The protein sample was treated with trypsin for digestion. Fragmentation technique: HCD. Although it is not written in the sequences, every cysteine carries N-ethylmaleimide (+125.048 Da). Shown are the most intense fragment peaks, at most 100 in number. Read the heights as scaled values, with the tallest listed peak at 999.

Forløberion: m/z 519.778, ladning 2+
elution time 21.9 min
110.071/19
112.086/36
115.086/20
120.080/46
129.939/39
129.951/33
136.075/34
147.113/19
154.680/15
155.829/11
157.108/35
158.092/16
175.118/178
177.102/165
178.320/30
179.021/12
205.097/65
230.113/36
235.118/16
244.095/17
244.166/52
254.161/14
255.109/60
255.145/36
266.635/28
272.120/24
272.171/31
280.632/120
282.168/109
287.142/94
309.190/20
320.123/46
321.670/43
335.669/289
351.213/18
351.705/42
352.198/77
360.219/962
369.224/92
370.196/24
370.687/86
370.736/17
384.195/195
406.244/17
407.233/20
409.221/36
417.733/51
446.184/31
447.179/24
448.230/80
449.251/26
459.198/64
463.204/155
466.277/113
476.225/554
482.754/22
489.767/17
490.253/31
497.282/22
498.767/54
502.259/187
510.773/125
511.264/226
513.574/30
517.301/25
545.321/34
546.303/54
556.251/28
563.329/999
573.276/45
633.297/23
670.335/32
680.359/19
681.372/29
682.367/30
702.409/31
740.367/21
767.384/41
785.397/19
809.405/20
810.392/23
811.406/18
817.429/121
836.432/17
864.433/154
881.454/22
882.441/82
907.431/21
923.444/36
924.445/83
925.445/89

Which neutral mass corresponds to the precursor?
(m/z − 1.00728) × 2 = 1037.541 Da.

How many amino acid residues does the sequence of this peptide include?
9 residues.

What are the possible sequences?
  GFDRPPPPR, probability 99%

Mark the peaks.
immonium R-17 112.086; immonium F 120.080; y1-18 157.108; y1-17 158.092; y1 175.118; a2 177.102; b2 205.097; y2-18 254.161; y2-17 255.145; y2 272.171; y5^2 282.168; b5^2 287.142; b3 320.123; b6^2 335.669; y3-18 351.213; y6-17^2 351.705; y3-17 352.198; y6^2 360.219; y3 369.224; b7^2 384.195; y7-17^2 409.221; y7^2 417.733; a4 448.230; y4-17 449.251; b4-17 459.198; y4 466.277; b4 476.225; y8-17^2 482.754; precursor-18^2 510.773; precursor-17^2 511.264; y5-17 546.303; b5-17 556.251; y5 563.329; b5 573.276; b6 670.335; y6-17 702.409; b7 767.384; y7-17 817.429; b8 864.433